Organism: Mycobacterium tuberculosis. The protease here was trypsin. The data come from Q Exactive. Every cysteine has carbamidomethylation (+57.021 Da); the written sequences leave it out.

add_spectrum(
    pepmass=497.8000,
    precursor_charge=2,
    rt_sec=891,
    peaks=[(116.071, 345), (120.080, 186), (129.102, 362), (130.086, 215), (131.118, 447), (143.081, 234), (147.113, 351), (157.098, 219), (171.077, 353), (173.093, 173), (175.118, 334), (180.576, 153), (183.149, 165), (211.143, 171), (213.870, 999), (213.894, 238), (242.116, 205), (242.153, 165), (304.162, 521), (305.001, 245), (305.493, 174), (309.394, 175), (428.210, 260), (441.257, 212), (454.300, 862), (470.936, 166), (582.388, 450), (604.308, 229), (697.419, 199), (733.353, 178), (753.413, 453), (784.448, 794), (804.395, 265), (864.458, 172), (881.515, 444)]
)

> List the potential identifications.
IPSDKPPIK [very strong, 99%]

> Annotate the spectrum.
mz,ion
129.10,y_1-H2O
130.09,y_1-NH3
147.11,y_1
183.15,a_2
211.14,b_2
428.21,int. PSDK
441.26,y_8 2+
454.30,y_4
582.39,y_5
697.42,y_6
784.45,y_7
881.52,y_8

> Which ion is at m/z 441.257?
The ion observed at m/z 441.257 is y_8 2+. It represents the last 8 residues (PSDKPPIK), charge 2+.

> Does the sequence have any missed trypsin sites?
No missed sites.

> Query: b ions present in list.
b2.

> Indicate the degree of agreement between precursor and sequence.
The calculated m/z is 497.8002, so the error is -0.4 ppm.